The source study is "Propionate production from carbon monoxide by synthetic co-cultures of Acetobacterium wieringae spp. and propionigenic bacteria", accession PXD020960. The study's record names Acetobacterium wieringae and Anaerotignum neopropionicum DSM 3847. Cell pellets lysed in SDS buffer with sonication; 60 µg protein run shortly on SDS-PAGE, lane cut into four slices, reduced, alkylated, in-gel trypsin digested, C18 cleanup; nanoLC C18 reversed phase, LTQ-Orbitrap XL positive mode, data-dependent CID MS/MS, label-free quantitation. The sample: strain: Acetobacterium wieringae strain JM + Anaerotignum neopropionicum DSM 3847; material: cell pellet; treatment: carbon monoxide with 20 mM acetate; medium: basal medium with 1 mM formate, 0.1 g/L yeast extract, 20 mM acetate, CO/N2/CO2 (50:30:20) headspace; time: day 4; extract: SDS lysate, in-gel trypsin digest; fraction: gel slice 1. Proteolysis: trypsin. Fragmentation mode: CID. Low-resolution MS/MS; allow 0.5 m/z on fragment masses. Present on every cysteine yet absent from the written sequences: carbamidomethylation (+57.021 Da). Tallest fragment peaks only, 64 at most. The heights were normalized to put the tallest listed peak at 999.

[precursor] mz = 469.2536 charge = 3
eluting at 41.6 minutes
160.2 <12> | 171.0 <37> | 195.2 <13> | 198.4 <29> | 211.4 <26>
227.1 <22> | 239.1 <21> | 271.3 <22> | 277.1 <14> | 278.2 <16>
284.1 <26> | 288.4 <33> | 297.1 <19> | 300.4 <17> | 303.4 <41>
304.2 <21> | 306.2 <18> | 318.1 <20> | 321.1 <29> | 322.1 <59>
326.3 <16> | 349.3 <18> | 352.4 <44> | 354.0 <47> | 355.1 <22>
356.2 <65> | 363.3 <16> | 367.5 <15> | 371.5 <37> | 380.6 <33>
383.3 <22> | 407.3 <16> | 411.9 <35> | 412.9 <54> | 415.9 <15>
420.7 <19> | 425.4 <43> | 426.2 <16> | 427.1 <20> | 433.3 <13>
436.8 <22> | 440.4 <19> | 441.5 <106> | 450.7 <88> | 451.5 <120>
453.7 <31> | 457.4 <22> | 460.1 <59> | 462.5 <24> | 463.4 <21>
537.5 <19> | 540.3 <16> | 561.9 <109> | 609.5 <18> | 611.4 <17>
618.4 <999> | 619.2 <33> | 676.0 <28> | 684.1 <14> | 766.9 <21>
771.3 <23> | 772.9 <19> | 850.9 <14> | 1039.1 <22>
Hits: {"GILDQIFDSNRK": "very high"}
Chemical formula: C61H100N18O20 | Calculated mass: 1404.7361 Da | Precursor mass error: +2.0 ppm | Share of listed intensity explained: 47% | Bond coverage: 4 of 11 | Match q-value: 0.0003 | Measured neutral mass: 1404.739 Da | Order taken from the database: D4-D8, S9-K12
Peak assignments:
160.2 <12> (unknown) | 171.0 <37> (b2) | 195.2 <13> (unknown) | 198.4 <29> (unknown) | 211.4 <26> (unknown)
227.1 <22> (unknown) | 239.1 <21> (unknown) | 271.3 <22> (unknown) | 277.1 <14> (unknown) | 278.2 <16> (unknown)
284.1 <26> (b3) | 288.4 <33> (unknown) | 297.1 <19> (unknown) | 300.4 <17> (unknown) | 303.4 <41> (unknown)
304.2 <21> (unknown) | 306.2 <18> (unknown) | 318.1 <20> (unknown) | 321.1 <29> (unknown) | 322.1 <59> (unknown)
326.3 <16> (unknown) | 349.3 <18> (unknown) | 352.4 <44> (unknown) | 354.0 <47> (unknown) | 355.1 <22> (unknown)
356.2 <65> (unknown) | 363.3 <16> (unknown) | 367.5 <15> (unknown) | 371.5 <37> (unknown) | 380.6 <33> (unknown)
383.3 <22> (unknown) | 407.3 <16> (unknown) | 411.9 <35> (unknown) | 412.9 <54> (unknown) | 415.9 <15> (unknown)
420.7 <19> (unknown) | 425.4 <43> (unknown) | 426.2 <16> (unknown) | 427.1 <20> (unknown) | 433.3 <13> (unknown)
436.8 <22> (unknown) | 440.4 <19> (unknown) | 441.5 <106> (unknown) | 450.7 <88> (y11³⁺) | 451.5 <120> (b8²⁺)
453.7 <31> (unknown) | 457.4 <22> (unknown) | 460.1 <59> (unknown) | 462.5 <24> (unknown) | 463.4 <21> (unknown)
537.5 <19> (unknown) | 540.3 <16> (unknown) | 561.9 <109> (y9²⁺) | 609.5 <18> (unknown) | 611.4 <17> (unknown)
618.4 <999> (y10²⁺) | 619.2 <33> (unknown) | 676.0 <28> (unknown) | 684.1 <14> (unknown) | 766.9 <21> (unknown)
771.3 <23> (unknown) | 772.9 <19> (unknown) | 850.9 <14> (unknown) | 1039.1 <22> (unknown)